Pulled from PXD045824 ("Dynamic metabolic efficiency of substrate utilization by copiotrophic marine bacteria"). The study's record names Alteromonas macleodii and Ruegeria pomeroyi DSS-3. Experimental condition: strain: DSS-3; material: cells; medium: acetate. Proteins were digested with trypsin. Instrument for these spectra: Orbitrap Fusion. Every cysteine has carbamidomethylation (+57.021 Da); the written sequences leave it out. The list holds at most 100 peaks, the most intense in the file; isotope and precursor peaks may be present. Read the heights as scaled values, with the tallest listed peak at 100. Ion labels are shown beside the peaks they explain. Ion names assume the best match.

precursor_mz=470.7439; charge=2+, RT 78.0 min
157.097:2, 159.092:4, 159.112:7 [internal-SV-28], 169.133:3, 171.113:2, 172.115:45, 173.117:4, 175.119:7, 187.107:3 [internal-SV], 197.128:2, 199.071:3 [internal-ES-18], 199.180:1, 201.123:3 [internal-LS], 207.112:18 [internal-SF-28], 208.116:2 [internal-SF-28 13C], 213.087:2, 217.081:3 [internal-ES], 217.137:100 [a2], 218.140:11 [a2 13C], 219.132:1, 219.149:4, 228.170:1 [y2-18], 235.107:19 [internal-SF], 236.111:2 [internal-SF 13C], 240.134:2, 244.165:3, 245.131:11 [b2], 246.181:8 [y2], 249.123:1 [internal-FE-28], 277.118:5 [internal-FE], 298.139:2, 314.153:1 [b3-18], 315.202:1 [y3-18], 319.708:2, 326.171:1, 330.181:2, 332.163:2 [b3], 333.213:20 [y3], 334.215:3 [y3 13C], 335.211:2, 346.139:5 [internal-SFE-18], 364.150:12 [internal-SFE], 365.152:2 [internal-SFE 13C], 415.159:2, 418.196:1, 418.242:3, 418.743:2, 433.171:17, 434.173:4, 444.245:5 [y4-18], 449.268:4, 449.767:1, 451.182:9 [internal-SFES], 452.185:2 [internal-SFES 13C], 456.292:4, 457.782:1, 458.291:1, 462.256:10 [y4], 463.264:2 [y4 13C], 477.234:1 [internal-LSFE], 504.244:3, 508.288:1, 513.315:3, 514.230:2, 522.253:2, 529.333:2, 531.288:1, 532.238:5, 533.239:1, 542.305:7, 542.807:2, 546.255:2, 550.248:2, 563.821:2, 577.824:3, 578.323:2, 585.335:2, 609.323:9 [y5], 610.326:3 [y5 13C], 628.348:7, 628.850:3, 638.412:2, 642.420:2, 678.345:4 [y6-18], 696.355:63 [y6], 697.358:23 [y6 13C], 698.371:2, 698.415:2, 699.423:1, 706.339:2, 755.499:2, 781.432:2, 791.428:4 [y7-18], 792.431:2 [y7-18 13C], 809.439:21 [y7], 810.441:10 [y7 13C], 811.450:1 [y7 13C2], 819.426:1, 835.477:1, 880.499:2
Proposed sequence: MLSFESVK
Confidence: 99%
Mods: none; Molecular formula: C42H69N9O13S; Error: -0.3 ppm; Cleavages seen: 6 of 7; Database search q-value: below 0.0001; Organism: Ruegeria pomeroyi; Neutral mass: 939.473 Da
Looks chimeric with: FVTPEHLEPLAR, 3+, precursor 470.26. Ions: y1 175.119, y4 456.292, y5 585.335, y6 698.415, y7 835.477